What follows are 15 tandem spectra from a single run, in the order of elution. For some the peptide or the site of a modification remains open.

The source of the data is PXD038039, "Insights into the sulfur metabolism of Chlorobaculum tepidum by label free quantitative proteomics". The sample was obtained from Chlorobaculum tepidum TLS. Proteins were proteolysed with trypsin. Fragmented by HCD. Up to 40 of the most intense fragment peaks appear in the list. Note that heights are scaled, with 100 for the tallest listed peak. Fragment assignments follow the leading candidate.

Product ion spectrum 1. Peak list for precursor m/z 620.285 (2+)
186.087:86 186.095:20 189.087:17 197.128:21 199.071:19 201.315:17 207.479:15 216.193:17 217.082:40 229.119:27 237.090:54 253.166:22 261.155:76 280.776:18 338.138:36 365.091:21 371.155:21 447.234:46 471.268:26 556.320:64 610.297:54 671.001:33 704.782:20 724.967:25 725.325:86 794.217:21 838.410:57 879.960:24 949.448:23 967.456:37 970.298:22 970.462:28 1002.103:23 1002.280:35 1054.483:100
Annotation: 261.155 [y2 +NK], 447.234 [y3 +W], 610.297 [y4 +Y], 725.325 [y5 +D], 838.410 [y6 +I], 967.456 [y7 +E], 1054.483 [y8 +S], 186.087 [b2 +GQ], 949.448 [y7-H2O], 189.087 [int SE-CO], 199.071 [int SE-H2O], 217.082 [int SE], 229.119 [int ID]
Top hit: GQSEIDYWNK (confident)
PTMs: none | Molecular formula: C55H78N14O19 | Theoretical neutral mass: 1238.5568 Da | Backbone bonds with an ion: 7 of 9 | Taxon: Chlorobaculum tepidum | Neutral mass: 1238.555 Da

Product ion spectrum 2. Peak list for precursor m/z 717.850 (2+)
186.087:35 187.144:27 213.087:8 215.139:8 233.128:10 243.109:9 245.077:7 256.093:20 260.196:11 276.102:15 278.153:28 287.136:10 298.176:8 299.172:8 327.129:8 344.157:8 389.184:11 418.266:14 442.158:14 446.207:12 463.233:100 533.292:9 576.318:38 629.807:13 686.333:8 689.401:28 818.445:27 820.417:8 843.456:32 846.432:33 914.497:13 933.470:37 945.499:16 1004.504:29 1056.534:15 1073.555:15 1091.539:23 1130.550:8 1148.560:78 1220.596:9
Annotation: 278.153 [y2 +MK], 463.233 [y4 +GQ], 576.318 [y5 +I], 689.401 [y6 +L], 818.445 [y7 +E], 933.470 [y8 +D], 1004.504 [y9 +A], 1091.539 [y10 +S], 1148.560 [y11 +G], 287.136 [b3 +TGQ], 344.157 [b4 +G], 389.184 [y3-NH3], 446.207 [y4-NH3], 1130.550 [y11-H2O], 629.807 [y12-H2O++], 327.129 [b4-NH3], 186.087 [int GQ], 243.109 [int GQG], 245.077 [int DE], 299.172 [int IGQ]
Top hit: TGQGSADELIGQMK (confident)
PTMs: none | Molecular formula: C58H99N17O23S | Theoretical neutral mass: 1433.6820 Da | Backbone bonds with an ion: 9 of 13 | Taxon: Chlorobaculum tepidum | Neutral mass: 1433.685 Da
Likely co-fragmented peptide: TLM[Oxidation]QVNQADSALK (2+, m/z 717.87): 215.139 [b2], 260.196 [y2], 418.266 [y4], 533.292 [y5], 846.432 [y8], 945.499 [y9], 1073.555 [y10], 1220.596 [y11]

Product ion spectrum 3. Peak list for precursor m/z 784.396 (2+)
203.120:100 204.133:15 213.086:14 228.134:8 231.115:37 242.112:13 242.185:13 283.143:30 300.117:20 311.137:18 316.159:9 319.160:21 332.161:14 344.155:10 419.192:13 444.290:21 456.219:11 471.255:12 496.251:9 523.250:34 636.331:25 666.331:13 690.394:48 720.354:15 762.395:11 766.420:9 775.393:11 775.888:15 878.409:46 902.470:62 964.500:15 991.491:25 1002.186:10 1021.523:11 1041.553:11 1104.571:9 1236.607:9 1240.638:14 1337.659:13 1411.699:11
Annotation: 523.250 [y4], 636.331 [y5 +L], 964.500 [y9], 1236.607 [y12 +SAN], 1337.659 [y13 +T], 231.115 [b2 +MV], 332.161 [b3 +T], 419.192 [b4 +S], 203.120 [a2], 775.393 [precursor-H2O++], 228.134 [int GAV], 344.155 [int ANTG], 471.255 [int LKND], 775.888 [precursor-H2O++ M+1]
Top hit: MVTSANTGAVLKNDF (fairly confident)
PTMs: none | Molecular formula: C67H110N18O23S | Theoretical neutral mass: 1566.7712 Da | Backbone bonds with an ion: 6 of 14 | Taxon: Chlorobaculum tepidum | Neutral mass: 1566.777 Da

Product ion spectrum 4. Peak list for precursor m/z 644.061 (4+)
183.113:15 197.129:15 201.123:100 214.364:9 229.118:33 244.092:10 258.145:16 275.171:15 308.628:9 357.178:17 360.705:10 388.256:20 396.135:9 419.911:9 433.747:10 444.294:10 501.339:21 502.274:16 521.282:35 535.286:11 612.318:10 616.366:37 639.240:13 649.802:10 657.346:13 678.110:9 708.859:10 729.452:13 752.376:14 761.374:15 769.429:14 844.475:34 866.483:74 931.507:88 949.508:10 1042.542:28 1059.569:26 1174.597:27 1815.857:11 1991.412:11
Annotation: 444.294 [y4], 769.429 [y7 +STH], 866.483 [y8 +P], 433.747 [y8++], 502.274 [y9++ +H], 708.859 [y13++], 752.376 [y14++ +S], 229.118 [b2 +DL], 201.123 [a2]
Top hit: DLDTEHM[Oxidation]VLSMGPQHPSTHGVLR (fairly confident)
PTMs: oxidation on M7 | Molecular formula: C108H173N33O36S2 | Theoretical neutral mass: 2572.2162 Da | Backbone bonds with an ion: 7 of 22 | Taxon: Chlorobaculum tepidum | Neutral mass: 2572.215 Da
Likely co-fragmented peptide: LDQSDLDLLQK (2+, m/z 644.34): 275.171 [y2], 357.178 [b3], 388.256 [y3], 501.339 [y4], 616.366 [y5], 729.452 [y6], 844.475 [y7], 931.507 [y8], 1059.569 [y9], 1174.597 [y10]

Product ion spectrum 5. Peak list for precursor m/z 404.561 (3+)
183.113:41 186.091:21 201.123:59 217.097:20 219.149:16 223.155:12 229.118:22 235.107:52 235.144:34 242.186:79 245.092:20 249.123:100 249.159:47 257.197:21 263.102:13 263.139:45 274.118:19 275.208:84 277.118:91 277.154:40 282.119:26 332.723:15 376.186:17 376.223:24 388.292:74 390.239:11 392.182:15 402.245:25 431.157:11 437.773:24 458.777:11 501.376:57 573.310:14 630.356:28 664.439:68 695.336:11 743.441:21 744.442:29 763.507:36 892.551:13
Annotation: 275.208 [y2 +KK], 388.292 [y3 +L], 501.376 [y4 +I], 664.439 [y5 +Y], 332.723 [y5++], 763.507 [y6 +V], 892.551 [y7 +E], 257.197 [y2-H2O], 437.773 [y7-H2O++], 431.157 [b4-H2O], 376.186 [int FEV], 376.223 [int VYI], 390.239 [int YIL], 392.182 [int EVY]
Top hit: GDFEVYILKK (confident)
PTMs: none | Molecular formula: C58H90N12O16 | Theoretical neutral mass: 1210.6598 Da | Backbone bonds with an ion: 6 of 9 | Taxon: Chlorobaculum tepidum | Neutral mass: 1210.661 Da

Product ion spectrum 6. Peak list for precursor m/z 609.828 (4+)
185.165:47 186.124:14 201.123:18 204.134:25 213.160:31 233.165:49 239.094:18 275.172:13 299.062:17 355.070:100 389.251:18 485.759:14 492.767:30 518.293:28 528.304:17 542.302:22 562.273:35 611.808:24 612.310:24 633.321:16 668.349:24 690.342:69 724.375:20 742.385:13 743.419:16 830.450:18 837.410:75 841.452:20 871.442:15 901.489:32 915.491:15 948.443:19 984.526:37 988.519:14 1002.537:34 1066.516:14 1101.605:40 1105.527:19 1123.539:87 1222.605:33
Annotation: 204.134 [y2 +GK], 389.251 [y4 +GK], 518.293 [y5 +E], 633.321 [y6 +D], 690.342 [y7 +G], 837.410 [y8 +F], 1066.516 [y10 +TQ], 1123.539 [y11 +G], 562.273 [y11++], 1222.605 [y12 +V], 611.808 [y12++], 668.349 [y13++ +L], 743.419 [b7], 830.450 [b8 +S], 901.489 [b9 +A], 1002.537 [b10 +T], 1101.605 [b11 +V], 186.124 [y2-H2O], 948.443 [y9-NH3], 1105.527 [y11-H2O], 984.526 [b10-H2O], 492.767 [b10-H2O++], 542.302 [b11-H2O++], 233.165 [a2], 185.165 [int VL-CO], 201.123 [int TV], 213.160 [int VL], 612.310 [y12++ M+1]
Top hit: IFSRPAASATVLVGTQFGDEGKGK (confident)
PTMs: none | Molecular formula: C108H174N30O34 | Theoretical neutral mass: 2435.2809 Da | Backbone bonds with an ion: 14 of 23 | Taxon: Chlorobaculum tepidum | Neutral mass: 2435.283 Da

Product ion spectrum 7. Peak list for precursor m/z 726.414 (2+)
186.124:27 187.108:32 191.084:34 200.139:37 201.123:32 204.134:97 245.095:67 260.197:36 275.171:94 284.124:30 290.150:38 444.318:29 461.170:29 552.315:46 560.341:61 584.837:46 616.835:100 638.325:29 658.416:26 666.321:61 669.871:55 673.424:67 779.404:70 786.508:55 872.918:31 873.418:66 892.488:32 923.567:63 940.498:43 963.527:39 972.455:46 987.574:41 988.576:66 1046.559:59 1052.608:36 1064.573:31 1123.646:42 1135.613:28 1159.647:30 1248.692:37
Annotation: 204.134 [y2 +GK], 275.171 [y3 +A], 560.341 [y6 +ATL], 673.424 [y7 +L], 786.508 [y8 +L], 923.567 [y9 +H], 1052.608 [y10 +E], 1123.646 [y11 +A], 669.871 [y13++ +SQ], 201.123 [b2 +LS], 666.321 [b6], 779.404 [b7 +L], 892.488 [b8 +L], 963.527 [b9 +A], 1064.573 [b10 +T], 1248.692 [b12 +LA], 186.124 [y2-H2O], 187.108 [y2-NH3], 1046.559 [b10-H2O], 1159.647 [b11-H2O], 638.325 [a6]
Top hit: LSQAEHLLATLAGK (confident)
PTMs: none | Molecular formula: C64H110N18O20 | Theoretical neutral mass: 1450.8144 Da | Backbone bonds with an ion: 12 of 13 | Taxon: Chlorobaculum tepidum | Neutral mass: 1450.813 Da

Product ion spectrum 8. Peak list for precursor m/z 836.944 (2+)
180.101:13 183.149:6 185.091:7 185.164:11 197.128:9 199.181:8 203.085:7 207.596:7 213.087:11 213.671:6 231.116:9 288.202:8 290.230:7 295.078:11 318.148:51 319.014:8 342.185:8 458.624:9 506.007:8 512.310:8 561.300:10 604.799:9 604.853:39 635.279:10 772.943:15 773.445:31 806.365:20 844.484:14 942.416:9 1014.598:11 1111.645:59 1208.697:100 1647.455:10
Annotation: 561.300 [y5], 773.445 [y7 +LV], 844.484 [y8 +A], 1014.598 [y10 +GL], 1111.645 [y11 +P], 1208.697 [y12 +P], 604.853 [y12++], 318.148 [b3 +GLM[Oxidation]], 295.078 [int M[Oxidation]M[Oxidation]]
Top hit: GLM[Oxidation]M[Oxidation]PPGLALVAVSER (fairly confident)
PTMs: oxidation on M3 and oxidation on M4 | Molecular formula: C72H125N19O22S2 | Theoretical neutral mass: 1671.8688 Da | Backbone bonds with an ion: 7 of 15 | Taxon: Chlorobaculum tepidum | Neutral mass: 1671.873 Da

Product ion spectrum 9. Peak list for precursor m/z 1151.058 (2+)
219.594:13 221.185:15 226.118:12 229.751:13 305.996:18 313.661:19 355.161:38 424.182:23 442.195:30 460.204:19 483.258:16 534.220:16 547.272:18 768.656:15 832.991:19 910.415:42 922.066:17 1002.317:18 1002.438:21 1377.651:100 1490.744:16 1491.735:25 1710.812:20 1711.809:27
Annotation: 547.272 [y5], 910.415 [y8 +SFE], 1377.651 [y12], 1490.744 [y13 +L], 1710.812 [y15 +GY], 460.204 [b5-H2O], 355.161 [int PQE], 1491.735 [y13 M+1], 1711.809 [y15 M+1]
Top hit: SSTTTIGYLPQEISFEGDLDK (fairly confident)
PTMs: none | Molecular formula: C101H157N23O38 | Theoretical neutral mass: 2300.1060 Da | Backbone bonds with an ion: 5 of 20 | Taxon: Chlorobaculum tepidum | Neutral mass: 2300.101 Da

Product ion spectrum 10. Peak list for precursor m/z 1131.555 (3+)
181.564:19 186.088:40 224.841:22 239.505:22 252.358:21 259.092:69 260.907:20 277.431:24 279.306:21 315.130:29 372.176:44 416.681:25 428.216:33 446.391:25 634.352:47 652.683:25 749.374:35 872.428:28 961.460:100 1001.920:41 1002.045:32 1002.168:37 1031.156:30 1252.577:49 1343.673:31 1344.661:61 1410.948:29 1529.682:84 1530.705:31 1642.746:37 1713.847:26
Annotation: 634.352 [y5], 749.374 [y6 +D], 961.460 [y8 +PD], 1252.577 [y10 +YQ], 1529.682 [y13 +GGY], 259.092 [b2 +EE], 372.176 [b3 +L], 186.088 [int NA], 315.130 [int NAE], 428.216 [int INAE]
Top hit: EELINAELIAAQGSPVDIGGYYQPDDEKTTR (fairly confident)
PTMs: none | Molecular formula: C147H230N38O54 | Theoretical neutral mass: 3391.6420 Da | Backbone bonds with an ion: 7 of 30 | Taxon: Chlorobaculum tepidum | Neutral mass: 3391.643 Da

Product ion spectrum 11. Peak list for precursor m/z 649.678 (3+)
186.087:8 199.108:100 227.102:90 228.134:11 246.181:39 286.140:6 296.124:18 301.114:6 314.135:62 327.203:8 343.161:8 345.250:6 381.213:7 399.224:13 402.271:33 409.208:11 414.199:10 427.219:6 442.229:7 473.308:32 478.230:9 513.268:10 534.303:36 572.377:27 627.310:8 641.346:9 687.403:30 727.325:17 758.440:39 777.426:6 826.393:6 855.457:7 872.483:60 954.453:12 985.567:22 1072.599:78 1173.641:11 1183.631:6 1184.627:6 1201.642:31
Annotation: 534.303 [y4], 777.426 [y6 +KD], 1173.641 [y9 +PWI], 872.483 [y7-H2O], 427.219 [b7-H2O++], 641.346 [b10-NH3++]
Top hit: KTFFSYPWIKDPYVR (tentative)
Neutral mass: 1946.012 Da

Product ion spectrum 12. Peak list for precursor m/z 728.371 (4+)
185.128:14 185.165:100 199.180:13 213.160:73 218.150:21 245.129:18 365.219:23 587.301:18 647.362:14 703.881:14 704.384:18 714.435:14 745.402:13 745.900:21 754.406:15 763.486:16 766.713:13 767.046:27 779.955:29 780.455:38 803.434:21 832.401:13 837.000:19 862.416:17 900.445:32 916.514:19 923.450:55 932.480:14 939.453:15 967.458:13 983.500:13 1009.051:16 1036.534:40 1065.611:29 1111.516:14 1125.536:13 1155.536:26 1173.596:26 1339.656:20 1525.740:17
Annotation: 218.150 [y2 +AK], 365.219 [y3 +F], 923.450 [y8], 1036.534 [y9 +I], 1173.596 [y10 +H], 587.301 [y10++], 766.713 [y20+++], 862.416 [y23+++ +ATD], 213.160 [b2 +VL], 185.165 [a2], 185.128 [int IA], 767.046 [y20+++ M+1]
Top hit: VLIATDPDREGEAIAWHISNEIDFAK (fairly confident)
PTMs: none | Molecular formula: C130H200N34O42 | Theoretical neutral mass: 2909.4559 Da | Backbone bonds with an ion: 8 of 25 | Taxon: Chlorobaculum tepidum | Neutral mass: 2909.455 Da

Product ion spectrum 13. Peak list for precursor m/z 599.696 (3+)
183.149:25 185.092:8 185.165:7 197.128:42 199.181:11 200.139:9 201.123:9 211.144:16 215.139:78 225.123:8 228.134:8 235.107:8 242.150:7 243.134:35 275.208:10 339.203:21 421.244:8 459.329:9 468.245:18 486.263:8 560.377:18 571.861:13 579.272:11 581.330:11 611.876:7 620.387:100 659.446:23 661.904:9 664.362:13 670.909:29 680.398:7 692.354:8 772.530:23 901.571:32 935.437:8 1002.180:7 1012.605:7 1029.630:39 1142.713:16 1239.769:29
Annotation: 275.208 [y2 +KK], 459.329 [y4 +AI], 560.377 [y5 +T], 659.446 [y6 +V], 772.530 [y7 +I], 901.571 [y8 +E], 1029.630 [y9 +Q], 1142.713 [y10 +L], 571.861 [y10++], 1239.769 [y11 +P], 620.387 [y11++], 670.909 [y12++ +T], 243.134 [b2 +EI], 1012.605 [y9-NH3], 611.876 [y11-NH3++], 661.904 [y12-H2O++], 225.123 [b2-H2O], 215.139 [a2], 183.149 [int PL-CO], 201.123 [int VT], 211.144 [int PL], 242.150 [int LQ], 339.203 [int PLQ], 468.245 [int PLQE], 581.330 [int PLQEI], 680.398 [int PLQEIV]
Top hit: EIITTPLQEIVTAIKK (confident)
PTMs: none | Molecular formula: C82H145N19O25 | Theoretical neutral mass: 1796.0659 Da | Backbone bonds with an ion: 11 of 15 | Taxon: Chlorobaculum tepidum | Neutral mass: 1796.066 Da

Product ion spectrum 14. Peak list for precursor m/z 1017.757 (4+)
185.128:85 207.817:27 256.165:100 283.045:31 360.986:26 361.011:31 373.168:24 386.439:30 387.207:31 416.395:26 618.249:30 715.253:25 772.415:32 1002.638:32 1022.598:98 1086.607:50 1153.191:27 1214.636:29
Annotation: 1086.607 [y9], 1214.636 [y10 +Q], 185.128 [b2 +IA], 256.165 [b3 +A], 387.207 [b4 +M], 1022.598 [y9-CH4SO]
Top hit: IAAMMQSPSIFIFTHDSIGLGEDGPTHQPIEQLAM[Oxidation]LR (tentative)
Neutral mass: 4066.999 Da

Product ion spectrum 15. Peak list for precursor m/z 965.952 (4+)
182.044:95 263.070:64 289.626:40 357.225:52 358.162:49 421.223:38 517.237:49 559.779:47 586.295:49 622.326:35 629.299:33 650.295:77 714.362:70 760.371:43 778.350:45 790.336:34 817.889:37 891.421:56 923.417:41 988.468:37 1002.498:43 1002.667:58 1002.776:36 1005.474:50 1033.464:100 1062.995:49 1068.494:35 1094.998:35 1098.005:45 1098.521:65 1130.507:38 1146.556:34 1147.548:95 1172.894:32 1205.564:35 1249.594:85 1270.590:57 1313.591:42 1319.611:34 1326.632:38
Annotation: 421.223 [y3 +M[Oxidation]VR], 650.295 [y6 +GGD], 778.350 [y7 +Q], 1313.591 [y11], 923.417 [y15++], 263.070 [b2 +DM[Oxidation]], 790.336 [b7], 1033.464 [b9 +KD], 517.237 [b9++], 1146.556 [b10 +I], 1147.548 [b30+++], 357.225 [y3-CH4SO], 586.295 [y6-CH4SO], 1249.594 [y11-CH4SO], 891.421 [y15-CH4SO++], 1130.507 [b20-NH3++], 1005.474 [a9], 358.162 [int LED]
Top hit: DM[Oxidation]TGQQIKDILEDVADNLFNRDPFYQQGGDM[Oxidation]VR (fairly confident)
PTMs: oxidation on M2 and oxidation on M31 | Molecular formula: C164H254N46O58S2 | Theoretical neutral mass: 3859.7782 Da | Backbone bonds with an ion: 9 of 32 | Taxon: Chlorobaculum tepidum | Neutral mass: 3859.779 Da